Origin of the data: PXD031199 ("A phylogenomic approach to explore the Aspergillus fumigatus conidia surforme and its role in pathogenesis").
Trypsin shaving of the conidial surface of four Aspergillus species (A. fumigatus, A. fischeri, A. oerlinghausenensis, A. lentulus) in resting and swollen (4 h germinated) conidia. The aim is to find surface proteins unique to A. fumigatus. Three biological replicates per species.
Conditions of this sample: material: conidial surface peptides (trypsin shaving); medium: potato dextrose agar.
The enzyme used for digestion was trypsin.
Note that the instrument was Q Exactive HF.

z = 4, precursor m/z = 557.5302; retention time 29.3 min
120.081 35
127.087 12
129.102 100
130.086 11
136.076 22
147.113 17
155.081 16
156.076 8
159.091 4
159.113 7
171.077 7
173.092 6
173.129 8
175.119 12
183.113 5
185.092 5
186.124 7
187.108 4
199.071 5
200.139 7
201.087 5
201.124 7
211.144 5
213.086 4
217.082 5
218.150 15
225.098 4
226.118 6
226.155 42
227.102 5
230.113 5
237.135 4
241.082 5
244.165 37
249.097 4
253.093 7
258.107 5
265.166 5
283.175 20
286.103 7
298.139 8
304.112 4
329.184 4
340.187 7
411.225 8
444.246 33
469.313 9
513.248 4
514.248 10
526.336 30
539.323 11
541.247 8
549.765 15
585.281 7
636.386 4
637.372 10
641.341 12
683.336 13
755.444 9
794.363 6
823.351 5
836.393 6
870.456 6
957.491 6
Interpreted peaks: 147.113 = y1+; 244.165 = y2+; 469.313 = y4+; 526.336 = y5+; 755.444 = y7+; 870.456 = y8+; 957.491 = y9+; 641.341 = b5+; 514.248 = b8++; 549.765 = b9++; 585.281 = b10++; 129.102 = y1-H2O+; 130.086 = y1-NH3+; 226.155 = y2-H2O+; 637.372 = y6-NH3+; 541.247 = b9-NH3++; 283.175 = internal-GPK; 286.103 = internal-TSD-H2O; 304.112 = internal-TSD; 513.248 = internal-FEVH; 120.081 = imm(F)
Rank 1: KFEVHQEEAATSDTQGPKPK
P(correct): 0.99
Calculated monoisotopic mass: 2226.0917 Da
Precursor error: +0.0 ppm
Intensity explained: 54%
Bond coverage: 11 of 19
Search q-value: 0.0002
Order not fixed by the main ion series: K1-H5, Q6-E8, T14-Q15, P17-K18